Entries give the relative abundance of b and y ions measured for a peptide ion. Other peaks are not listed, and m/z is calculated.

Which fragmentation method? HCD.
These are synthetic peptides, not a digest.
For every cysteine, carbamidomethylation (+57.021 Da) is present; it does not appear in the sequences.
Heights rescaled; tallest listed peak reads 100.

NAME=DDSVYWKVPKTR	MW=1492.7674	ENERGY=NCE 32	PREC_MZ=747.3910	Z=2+
175.119 : 17 "y1"
231.061 : 20 "b2"
276.167 : 3 "y2"
318.093 : 48 "b3"
364.742 : 3 "y6^2"
404.262 : 2 "y3"
417.162 : 31 "b4"
457.782 : 11 "y7^2"
501.314 : 100 "y4"
539.314 : 31 "y8^2"
580.225 : 15 "b5"
588.848 : 7 "y9^2"
600.383 : 62 "y5"
632.364 : 24 "y10^2"
689.878 : 11 "y11^2"
728.478 : 79 "y6"
766.304 : 9 "b6"
894.399 : 1 "b7"
914.557 : 79 "y7"
993.468 : 14 "b8"
1077.620 : 57 "y8"
1176.689 : 3 "y9"
1263.721 : 1 "y10"

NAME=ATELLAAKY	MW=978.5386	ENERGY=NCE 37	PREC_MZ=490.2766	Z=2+
173.092 : 45 "b2"
182.081 : 28 "y1"
283.171 : 2 "y5^2"
302.135 : 27 "b3"
310.176 : 100 "y2"
381.213 : 43 "y3"
415.219 : 12 "b4"
452.250 : 54 "y4"
528.303 : 4 "b5"
565.334 : 39 "y5"
599.340 : 2 "b6"
678.419 : 19 "y6"
807.461 : 11 "y7"
908.509 : 2 "y8"

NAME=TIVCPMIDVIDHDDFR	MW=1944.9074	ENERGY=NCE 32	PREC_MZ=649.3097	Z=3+
175.119 : 11 "y1"
215.139 : 100 "b2"
219.111 : 1 "y3^2"
314.207 : 17 "b3"
322.187 : 93 "y2"
345.154 : 2 "y5^2"
402.667 : 3 "y6^2"
437.214 : 12 "y3"
459.209 : 4 "y7^2"
508.743 : 5 "y8^2"
552.241 : 7 "y4"
566.257 : 8 "y9^2"
571.291 : 1 "b5"
622.799 : 17 "y10^2"
688.319 : 18 "y11^2"
689.300 : 41 "y5"
736.846 : 94 "y12^2"
804.327 : 30 "y6"
816.861 : 24 "y13^2"
866.395 : 8 "y14^2"
917.411 : 31 "y7"
1016.480 : 17 "y8"
1131.506 : 35 "y9"
1244.591 : 17 "y10"
1375.631 : 6 "y11"
1472.684 : 20 "y12"

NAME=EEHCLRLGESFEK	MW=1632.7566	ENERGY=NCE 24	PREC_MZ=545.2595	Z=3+
147.113 : 31 "y1"
259.092 : 14 "b2"
276.155 : 3 "y2"
396.151 : 10 "b3"
413.187 : 5 "b6^2"
483.256 : 13 "y8^2"
498.240 : 2 "b8^2"
510.256 : 6 "y4"
556.182 : 2 "b4"
562.761 : 7 "b9^2"
606.277 : 6 "b10^2"
619.814 : 75 "y10^2"
679.812 : 10 "b11^2"
688.343 : 100 "y11^2"
696.320 : 9 "y6"
744.333 : 44 "b12^2"
752.864 : 7 "y12^2"
809.404 : 6 "y7"

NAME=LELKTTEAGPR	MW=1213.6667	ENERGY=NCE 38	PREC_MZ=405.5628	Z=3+
136.589 : 2 "y2^2"
165.100 : 1 "y3^2"
175.119 : 13 "y1"
243.134 : 16 "b2"
272.172 : 11 "y2"
329.193 : 29 "y3"
356.218 : 1 "b3"
400.230 : 68 "y4"
430.235 : 6 "y8^2"
486.777 : 1 "y9^2"
529.273 : 20 "y5"
630.321 : 48 "y6"
731.368 : 100 "y7"
815.451 : 1 "b7"
859.463 : 18 "y8"
972.547 : 1 "y9"

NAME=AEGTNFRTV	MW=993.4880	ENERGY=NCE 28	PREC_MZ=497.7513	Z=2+
118.086 : 1 "y1"
201.087 : 33 "b2"
219.134 : 3 "y2"
258.108 : 5 "b3"
318.677 : 1 "y5^2"
359.156 : 2 "b4"
369.201 : 1 "y6^2"
375.235 : 8 "y3"
397.711 : 1 "y7^2"
439.212 : 1 "b8^2"
462.233 : 2 "y8^2"
473.199 : 1 "b5"
522.303 : 14 "y4"
636.346 : 24 "y5"
737.394 : 10 "y6"
794.416 : 100 "y7"
877.416 : 1 "b8"
923.458 : 4 "y8"

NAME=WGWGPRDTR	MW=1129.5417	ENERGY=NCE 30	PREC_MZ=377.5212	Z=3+
175.119 : 7 "y1"
244.108 : 4 "b2"
276.167 : 100 "y2"
322.677 : 3 "y5^2"
351.188 : 21 "y6^2"
391.194 : 4 "y3"
428.198 : 1 "b7^2"
444.228 : 8 "y7^2"
472.738 : 34 "y8^2"

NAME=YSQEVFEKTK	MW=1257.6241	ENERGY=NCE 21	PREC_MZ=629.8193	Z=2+
147.113 : 16 "y1"
248.160 : 21 "y2"
251.103 : 29 "b2"
376.255 : 31 "y3"
379.161 : 5 "b3"
504.772 : 100 "y8^2"
508.204 : 39 "b4"
548.288 : 75 "y9^2"
607.272 : 31 "b5"
652.366 : 78 "y5"
751.435 : 40 "y6"
754.341 : 7 "b6"
880.477 : 57 "y7"
883.383 : 20 "b7"
1008.536 : 38 "y8"
1011.478 : 5 "b8"
1095.568 : 7 "y9"
1112.526 : 19 "b9"

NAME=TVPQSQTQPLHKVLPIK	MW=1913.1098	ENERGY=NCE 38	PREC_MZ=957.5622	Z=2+
147.113 : 37 "y1"
201.123 : 6 "b2"
260.197 : 18 "y2"
357.250 : 100 "y3"
470.334 : 29 "y4"
697.497 : 14 "y6"
744.948 : 5 "y13^2"
834.556 : 7 "y7"
857.504 : 22 "y15^2"
1044.693 : 53 "y9"
1273.799 : 8 "y11"
1488.890 : 6 "y13"